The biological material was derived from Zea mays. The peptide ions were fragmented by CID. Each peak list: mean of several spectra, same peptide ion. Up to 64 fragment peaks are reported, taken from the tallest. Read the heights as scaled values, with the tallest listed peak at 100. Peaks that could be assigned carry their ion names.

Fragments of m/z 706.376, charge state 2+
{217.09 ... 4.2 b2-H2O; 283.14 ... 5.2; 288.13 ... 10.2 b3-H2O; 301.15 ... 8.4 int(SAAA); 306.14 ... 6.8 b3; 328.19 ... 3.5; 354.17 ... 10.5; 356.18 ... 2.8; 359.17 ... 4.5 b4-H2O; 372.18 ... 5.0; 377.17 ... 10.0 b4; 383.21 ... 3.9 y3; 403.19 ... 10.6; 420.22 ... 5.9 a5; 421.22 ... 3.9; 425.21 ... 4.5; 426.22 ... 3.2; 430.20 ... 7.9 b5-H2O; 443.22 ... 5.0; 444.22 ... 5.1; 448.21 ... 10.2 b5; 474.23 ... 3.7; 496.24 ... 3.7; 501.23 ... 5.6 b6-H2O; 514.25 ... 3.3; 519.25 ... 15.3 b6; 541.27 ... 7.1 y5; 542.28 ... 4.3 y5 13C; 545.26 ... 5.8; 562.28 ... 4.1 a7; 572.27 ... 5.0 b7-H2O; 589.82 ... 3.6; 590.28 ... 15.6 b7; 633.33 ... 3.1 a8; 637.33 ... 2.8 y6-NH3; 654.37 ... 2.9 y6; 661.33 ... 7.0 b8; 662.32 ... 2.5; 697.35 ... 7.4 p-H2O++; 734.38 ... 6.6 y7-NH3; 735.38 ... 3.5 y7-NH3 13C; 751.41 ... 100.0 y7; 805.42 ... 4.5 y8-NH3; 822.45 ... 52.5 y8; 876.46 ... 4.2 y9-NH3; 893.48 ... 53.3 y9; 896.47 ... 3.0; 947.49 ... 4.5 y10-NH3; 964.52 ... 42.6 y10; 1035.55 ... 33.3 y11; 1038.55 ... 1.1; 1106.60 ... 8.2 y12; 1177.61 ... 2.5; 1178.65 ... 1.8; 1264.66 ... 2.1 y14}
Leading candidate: FSAAAAAAPLGTAHR (0.99)
Modified residues: none | Elemental formula: C62H98N20O18 | Theoretical neutral mass: 1410.7368 Da